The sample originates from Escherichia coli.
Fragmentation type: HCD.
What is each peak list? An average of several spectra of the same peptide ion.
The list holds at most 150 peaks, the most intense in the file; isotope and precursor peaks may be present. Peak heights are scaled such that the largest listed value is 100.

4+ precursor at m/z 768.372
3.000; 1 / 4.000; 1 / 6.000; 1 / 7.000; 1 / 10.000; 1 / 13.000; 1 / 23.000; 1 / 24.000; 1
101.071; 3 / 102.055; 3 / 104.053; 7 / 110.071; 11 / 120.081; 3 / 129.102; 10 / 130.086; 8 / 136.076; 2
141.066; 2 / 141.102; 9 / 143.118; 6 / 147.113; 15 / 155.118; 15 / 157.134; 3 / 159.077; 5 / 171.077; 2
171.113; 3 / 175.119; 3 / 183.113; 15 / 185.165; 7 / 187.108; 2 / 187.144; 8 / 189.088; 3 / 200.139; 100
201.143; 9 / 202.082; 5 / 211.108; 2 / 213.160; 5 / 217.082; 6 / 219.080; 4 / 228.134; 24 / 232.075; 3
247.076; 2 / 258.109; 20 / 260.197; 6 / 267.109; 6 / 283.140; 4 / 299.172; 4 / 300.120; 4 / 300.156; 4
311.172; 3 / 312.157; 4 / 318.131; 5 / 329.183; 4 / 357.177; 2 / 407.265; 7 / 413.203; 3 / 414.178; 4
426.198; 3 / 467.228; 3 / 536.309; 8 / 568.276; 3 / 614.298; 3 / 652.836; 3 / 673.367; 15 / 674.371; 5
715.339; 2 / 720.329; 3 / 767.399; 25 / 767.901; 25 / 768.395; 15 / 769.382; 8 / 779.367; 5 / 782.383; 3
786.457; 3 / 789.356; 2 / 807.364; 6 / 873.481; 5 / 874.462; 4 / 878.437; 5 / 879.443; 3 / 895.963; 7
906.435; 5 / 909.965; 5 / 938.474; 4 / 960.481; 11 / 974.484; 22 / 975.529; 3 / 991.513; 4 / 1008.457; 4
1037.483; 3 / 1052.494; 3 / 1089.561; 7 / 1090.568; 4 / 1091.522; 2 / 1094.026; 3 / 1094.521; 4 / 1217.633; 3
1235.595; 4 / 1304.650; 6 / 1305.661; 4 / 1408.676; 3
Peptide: NIADAVNSVLTDTIADMSQDTSIHEFIK and a sodium ion in place of a proton (+21.982 Da), position not fixed by the fragments (near certain, 99%)
Source protein: Uncharacterized lipoprotein YajG (yajG, P0ADA5) | Location: 161-188
What each peak is: 101.07 is imm. Q, 102.06 is imm. E, 104.05 is imm. M, 110.07 is imm. H, 120.08 is imm. F, 129.10 is y1-18, 130.09 is y1-17, 143.12 is int. AV-28, 147.11 is y1, 171.08 is int. TS-18, 171.11 is int. AV, 185.17 is int. VL-28, 187.11 is int. SV, 189.09 is int. TS, 200.14 is a2, 201.14 is a2 13C, 202.08 is int. NS, 211.11 is b2-17, 213.16 is int. VL, 217.08 is int. DT, 219.08 is int. MS, 228.13 is b2, 247.08 is int. DM, 258.11 is int. ADA, 260.20 is y2, 267.11 is int. HE, 299.17 is b3, 300.16 is int. IAD, 357.18 is int. ADAV, 407.27 is y3, 414.18 is int. HEF, 467.23 is b5-18, 536.31 is y4, 652.84 is y11^2, 673.37 is y5, 674.37 is y5 13C, 786.46 is y6, 873.48 is y7, 1037.48 is y18^2, 1089.56 is y9, 1090.57 is y9 13C, 1094.03 is y19^2, 1094.52 is y19^2 13C, 1217.63 is y10, 1235.60 is b12, 1304.65 is y11, 1305.66 is y11 13C